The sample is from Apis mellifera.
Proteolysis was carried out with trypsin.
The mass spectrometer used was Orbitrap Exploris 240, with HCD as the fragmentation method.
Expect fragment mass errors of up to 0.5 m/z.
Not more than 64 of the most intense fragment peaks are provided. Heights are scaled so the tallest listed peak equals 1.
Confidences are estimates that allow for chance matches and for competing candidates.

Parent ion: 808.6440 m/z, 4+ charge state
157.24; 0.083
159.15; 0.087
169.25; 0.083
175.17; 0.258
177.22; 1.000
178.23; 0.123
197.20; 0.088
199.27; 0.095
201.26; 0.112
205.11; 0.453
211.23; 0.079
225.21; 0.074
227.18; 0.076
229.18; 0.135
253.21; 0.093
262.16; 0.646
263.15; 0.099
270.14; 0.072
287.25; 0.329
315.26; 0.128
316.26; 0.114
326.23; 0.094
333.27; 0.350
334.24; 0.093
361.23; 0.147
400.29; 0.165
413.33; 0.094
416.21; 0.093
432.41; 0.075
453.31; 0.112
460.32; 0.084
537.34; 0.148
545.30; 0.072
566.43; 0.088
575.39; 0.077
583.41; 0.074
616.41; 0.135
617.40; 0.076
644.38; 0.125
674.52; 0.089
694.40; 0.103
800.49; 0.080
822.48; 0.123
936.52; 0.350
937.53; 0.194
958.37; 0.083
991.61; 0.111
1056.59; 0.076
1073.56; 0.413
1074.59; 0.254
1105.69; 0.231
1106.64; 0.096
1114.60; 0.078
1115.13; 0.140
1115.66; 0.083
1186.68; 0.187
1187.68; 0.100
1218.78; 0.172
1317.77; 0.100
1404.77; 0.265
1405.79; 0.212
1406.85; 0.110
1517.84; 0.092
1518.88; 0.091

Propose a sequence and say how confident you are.
GFGVVEYDHPVESVQAISMLHNQQLYDR (confident, 99%)

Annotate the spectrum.
- y1, 175.17
- y3, 453.31
- y3^2+, 227.18
- y4, 566.43
- y5, 694.40
- y6, 822.48
- y7, 936.52
- y8, 1073.56
- y8^2+, 537.34
- y9, 1186.68
- y10, 1317.77
- y11, 1404.77
- y12, 1517.84
- y19^2+, 1114.60
- b2, 205.11
- b3, 262.16
- b4, 361.23
- b5, 460.32
- y1-18, 157.24
- y8-17, 1056.59
- y19-18^2+, 1105.69
- a2, 177.22
- a4, 333.27
- a5, 432.41
- y7 13C, 937.53
- y8 13C, 1074.59
- y9 13C, 1187.68
- y11 13C, 1405.79
- y12 13C, 1518.88

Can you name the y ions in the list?
y1, y3, y4, y5, y6, y7, y8, y9, y10, y11, y12 and y19.

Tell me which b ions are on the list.
b2, b3, b4 and b5.